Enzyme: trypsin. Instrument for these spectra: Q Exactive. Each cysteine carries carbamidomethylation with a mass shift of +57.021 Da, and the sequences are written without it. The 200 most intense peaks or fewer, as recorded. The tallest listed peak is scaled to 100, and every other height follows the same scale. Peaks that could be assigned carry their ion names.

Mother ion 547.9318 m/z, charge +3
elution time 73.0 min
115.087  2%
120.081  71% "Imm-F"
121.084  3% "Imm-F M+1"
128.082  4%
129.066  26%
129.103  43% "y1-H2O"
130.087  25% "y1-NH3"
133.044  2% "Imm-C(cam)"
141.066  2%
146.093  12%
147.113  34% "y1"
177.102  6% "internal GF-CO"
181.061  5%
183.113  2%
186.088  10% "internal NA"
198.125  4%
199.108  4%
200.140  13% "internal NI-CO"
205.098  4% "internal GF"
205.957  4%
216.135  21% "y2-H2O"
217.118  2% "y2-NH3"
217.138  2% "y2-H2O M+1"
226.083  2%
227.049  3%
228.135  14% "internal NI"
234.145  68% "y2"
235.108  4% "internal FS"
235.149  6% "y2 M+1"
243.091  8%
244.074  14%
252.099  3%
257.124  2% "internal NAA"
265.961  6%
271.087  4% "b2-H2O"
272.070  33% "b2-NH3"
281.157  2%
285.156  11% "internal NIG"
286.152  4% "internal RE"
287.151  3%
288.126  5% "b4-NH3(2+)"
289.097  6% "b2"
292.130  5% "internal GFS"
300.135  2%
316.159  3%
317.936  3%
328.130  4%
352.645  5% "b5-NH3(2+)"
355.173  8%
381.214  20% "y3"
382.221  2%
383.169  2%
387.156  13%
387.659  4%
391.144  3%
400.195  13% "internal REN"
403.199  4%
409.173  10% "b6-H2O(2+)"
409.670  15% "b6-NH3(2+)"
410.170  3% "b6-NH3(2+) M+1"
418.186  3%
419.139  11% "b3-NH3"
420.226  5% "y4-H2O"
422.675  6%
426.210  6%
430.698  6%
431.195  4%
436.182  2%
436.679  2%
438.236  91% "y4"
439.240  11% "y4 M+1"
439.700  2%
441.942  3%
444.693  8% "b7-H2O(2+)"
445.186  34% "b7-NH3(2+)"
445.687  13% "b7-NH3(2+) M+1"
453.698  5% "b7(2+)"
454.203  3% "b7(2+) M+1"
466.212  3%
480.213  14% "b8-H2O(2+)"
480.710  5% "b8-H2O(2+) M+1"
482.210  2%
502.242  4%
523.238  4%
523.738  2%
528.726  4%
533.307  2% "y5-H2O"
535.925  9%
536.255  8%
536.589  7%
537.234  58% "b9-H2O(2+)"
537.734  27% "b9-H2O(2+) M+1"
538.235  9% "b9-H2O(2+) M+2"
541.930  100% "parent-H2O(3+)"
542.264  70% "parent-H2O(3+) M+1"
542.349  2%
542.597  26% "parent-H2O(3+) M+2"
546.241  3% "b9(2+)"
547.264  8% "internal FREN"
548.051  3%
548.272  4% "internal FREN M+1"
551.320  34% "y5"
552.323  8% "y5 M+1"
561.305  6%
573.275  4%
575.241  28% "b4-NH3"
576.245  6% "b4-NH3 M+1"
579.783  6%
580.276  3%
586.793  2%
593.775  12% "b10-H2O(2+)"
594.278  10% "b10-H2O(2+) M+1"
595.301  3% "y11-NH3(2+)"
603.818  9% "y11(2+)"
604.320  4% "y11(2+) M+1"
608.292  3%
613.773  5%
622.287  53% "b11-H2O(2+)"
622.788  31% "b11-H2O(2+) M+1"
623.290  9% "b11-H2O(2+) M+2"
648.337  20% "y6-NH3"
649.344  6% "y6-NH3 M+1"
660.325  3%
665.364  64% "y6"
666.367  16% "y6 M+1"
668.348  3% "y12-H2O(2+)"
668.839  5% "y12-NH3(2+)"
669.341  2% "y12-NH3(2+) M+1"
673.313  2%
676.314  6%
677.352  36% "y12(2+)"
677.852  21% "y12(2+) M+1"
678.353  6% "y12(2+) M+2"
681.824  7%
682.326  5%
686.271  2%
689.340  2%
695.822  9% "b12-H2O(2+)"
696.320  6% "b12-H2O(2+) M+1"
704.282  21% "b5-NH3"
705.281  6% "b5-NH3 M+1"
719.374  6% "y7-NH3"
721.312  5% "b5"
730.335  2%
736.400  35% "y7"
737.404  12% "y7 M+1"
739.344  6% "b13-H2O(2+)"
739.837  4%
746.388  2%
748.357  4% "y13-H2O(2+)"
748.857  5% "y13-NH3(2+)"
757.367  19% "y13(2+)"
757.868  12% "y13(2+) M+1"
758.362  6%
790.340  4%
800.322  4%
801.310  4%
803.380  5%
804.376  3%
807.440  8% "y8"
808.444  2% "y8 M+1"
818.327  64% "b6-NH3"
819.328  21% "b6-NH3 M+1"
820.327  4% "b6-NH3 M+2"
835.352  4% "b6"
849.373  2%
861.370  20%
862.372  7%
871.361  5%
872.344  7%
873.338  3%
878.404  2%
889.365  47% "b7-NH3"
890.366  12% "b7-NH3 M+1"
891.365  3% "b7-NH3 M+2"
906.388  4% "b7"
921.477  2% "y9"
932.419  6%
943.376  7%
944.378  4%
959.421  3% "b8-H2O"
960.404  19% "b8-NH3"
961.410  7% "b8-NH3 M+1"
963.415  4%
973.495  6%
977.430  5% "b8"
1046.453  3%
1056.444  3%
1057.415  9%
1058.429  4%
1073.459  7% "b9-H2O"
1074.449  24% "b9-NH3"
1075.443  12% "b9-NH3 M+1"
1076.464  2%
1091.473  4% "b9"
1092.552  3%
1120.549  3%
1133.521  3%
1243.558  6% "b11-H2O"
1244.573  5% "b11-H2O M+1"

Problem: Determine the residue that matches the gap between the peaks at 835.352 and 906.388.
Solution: Observed 71.036, residue mass 71.037, matched to alanine (A).

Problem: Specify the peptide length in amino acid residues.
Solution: 14 residues long.

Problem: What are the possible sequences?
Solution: QCFRENAANIGFSK
ID confidence: 99%

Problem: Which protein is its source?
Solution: Ribosomal protein S29, putative (Tc00.1047053511015.20, Q4CMS5, Trypanosoma cruzi), residues 42 to 55 (shared; other genes: 2).

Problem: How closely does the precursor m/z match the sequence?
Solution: Against the calculated m/z of 547.9316, the error is +0.4 ppm.

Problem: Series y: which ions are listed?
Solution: y1, y2, y3, y4, y5, y6, y7, y8, y9, y11, y12 and y13.

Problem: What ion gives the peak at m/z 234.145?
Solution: The ion y2 gives the peak at m/z 234.145; it corresponds to the last 2 residues (SK), charge 1+.